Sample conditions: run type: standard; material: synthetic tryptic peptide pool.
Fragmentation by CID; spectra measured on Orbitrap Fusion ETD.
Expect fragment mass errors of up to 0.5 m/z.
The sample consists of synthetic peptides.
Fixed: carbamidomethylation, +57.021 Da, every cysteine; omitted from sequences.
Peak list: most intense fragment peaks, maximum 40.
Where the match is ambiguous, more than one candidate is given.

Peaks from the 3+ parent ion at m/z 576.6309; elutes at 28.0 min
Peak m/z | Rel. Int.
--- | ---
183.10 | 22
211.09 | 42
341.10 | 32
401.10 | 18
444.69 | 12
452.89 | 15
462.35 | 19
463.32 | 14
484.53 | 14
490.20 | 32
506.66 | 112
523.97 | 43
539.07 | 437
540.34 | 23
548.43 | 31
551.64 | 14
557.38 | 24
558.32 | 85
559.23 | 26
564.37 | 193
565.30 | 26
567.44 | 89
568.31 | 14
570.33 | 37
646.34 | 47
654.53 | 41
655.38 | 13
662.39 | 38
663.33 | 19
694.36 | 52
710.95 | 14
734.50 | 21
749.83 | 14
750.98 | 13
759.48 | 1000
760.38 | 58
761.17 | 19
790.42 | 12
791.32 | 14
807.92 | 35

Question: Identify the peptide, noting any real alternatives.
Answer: LPPEAGVSHLCPEPPK (99%)

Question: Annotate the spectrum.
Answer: 341.10 (y3 +PPK) | 567.44 (y5 +PE) | 759.48 (y14^2) | 506.66 (y14^3) | 807.92 (y15^2 +P) | 539.07 (y15^3) | 211.09 (b2 +LP) | 694.36 (b13^2) | 490.20 (b5-H2O) | 183.10 (a2) | 568.31 (y5 13C)

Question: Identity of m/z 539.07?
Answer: You are looking at y15^3 at m/z 539.07, which corresponds to the last 15 residues (PPEAGVSHLCPEPPK), charge 3+.

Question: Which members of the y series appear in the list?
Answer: y3, y5, y14 and y15.

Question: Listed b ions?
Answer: b2 and b13.